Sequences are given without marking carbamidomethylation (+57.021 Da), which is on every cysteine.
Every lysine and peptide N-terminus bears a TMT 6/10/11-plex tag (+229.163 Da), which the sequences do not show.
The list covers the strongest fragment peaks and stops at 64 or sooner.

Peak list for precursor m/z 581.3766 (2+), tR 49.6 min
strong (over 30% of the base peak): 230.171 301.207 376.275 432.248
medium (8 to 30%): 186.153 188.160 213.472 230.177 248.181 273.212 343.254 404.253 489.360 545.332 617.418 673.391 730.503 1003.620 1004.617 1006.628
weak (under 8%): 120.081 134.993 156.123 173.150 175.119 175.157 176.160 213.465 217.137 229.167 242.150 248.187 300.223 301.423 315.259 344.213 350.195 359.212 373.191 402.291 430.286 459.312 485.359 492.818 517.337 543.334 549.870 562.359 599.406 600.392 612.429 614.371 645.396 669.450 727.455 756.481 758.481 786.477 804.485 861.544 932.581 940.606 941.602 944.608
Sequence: MAIGAIK - toss-up, 60%
Fragment assignments: y1 (376.275), y2 (489.360), y4 (617.418), y5 (730.503), b2 (432.248), b3 (545.332), b5 (673.391), b6 (786.477), y4-H2O (599.406), y4-NH3 (600.392), a2 (404.253), a3 (517.337), a5 (645.396), a6 (758.481), internal AIG (242.150), intact tag (230.171)

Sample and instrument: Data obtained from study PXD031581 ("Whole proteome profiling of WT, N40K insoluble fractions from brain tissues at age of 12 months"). The sample is from Mus musculus. Enzyme used for proteolysis: trypsin. Run on Q Exactive HF, fragmented with HCD.